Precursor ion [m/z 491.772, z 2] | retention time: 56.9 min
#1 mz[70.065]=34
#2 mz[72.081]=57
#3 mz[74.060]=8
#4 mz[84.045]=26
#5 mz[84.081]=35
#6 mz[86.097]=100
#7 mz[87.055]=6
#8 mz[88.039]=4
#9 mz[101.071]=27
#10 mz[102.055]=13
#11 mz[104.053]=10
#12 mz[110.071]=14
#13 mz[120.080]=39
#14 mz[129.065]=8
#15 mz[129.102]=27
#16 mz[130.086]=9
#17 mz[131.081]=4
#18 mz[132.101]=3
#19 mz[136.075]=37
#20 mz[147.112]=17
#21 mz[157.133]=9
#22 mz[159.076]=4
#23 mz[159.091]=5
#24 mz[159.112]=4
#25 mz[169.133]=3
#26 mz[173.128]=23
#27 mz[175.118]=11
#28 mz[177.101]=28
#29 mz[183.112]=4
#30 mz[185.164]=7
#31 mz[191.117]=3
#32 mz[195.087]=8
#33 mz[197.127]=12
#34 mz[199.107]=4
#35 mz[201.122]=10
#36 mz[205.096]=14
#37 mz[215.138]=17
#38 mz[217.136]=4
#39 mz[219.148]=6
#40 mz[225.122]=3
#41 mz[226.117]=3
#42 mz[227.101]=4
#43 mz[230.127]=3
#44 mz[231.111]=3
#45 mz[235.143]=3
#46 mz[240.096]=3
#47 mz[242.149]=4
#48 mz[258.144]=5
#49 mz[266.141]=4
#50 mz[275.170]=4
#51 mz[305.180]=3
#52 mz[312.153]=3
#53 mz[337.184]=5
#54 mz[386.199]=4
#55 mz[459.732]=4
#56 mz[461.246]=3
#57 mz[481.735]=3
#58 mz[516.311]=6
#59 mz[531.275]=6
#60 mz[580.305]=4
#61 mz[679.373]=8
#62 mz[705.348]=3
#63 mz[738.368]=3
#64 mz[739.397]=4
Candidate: GFVYLQQK [99%]
Modified residues: none; Share of listed intensity explained: 60%; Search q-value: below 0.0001; Protein's organism: Sparus aurata; Precursor neutral mass: 981.529 Da; Residues whose order the peaks leave open: G1-F2
Fragment ions: imm. V at 72.08; imm. Q-NH3 at 84.05; imm. K-NH3 at 84.08; imm. L/I at 86.10; imm. Q at 101.07; imm. F at 120.08; y1-H2O at 129.10; y1-NH3 at 130.09; imm. Y at 136.08; y1 at 147.11; a2 at 177.10; b2 at 205.10; internal LQ at 242.15; y2-NH3 at 258.14; y2 at 275.17; y3-NH3 at 386.20; y4 at 516.31; b5 at 580.31; y5 at 679.37

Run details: The sample comes from Sparus aurata. The sample: material: skin mucus; treatment: hypoxia. Proteins were subjected to digestion with trypsin. Instrument of acquisition: Q Exactive.